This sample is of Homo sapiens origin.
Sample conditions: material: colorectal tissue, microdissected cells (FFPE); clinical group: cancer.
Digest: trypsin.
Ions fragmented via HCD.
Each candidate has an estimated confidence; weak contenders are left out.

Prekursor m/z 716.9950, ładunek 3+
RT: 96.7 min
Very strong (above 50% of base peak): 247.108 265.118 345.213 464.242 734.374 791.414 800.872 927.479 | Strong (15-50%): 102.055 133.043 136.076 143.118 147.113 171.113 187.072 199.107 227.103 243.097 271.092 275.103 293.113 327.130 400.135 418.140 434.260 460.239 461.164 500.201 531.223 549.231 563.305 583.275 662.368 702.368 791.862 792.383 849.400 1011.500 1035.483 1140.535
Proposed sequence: SSC(cam)TLPEGTN(deam)SSPQEIDPTK, highly likely, 90%
Modified residues: carbamidomethylation on C3 and deamidation on N10; Share of listed intensity explained: 42%; Bond coverage: 6 of 19; Protein: Transmembrane 9 superfamily member 4 (TM9SF4, Q92544); Species: Homo sapiens; Precursor neutral mass: 2147.963 Da; Residues the ladder does not order: S1-L5, P6-S12, P13-Q14, E15-I16, P18-T19
Ions assigned:
* 147.113 = y1
* 345.213 = y3
* 460.239 = y4
* 702.368 = y6
* 927.479 = y8
* 464.242 = y8++
* 800.872 = y15++
* 549.231 = b5
* 791.862 = y15-H2O++
* 418.140 = b4-H2O
* 531.223 = b5-H2O
* 500.201 = int(PEGTN(deam))
* 583.275 = int(PQEID)
* 102.055 = imm. E
* 133.043 = imm. C(cam)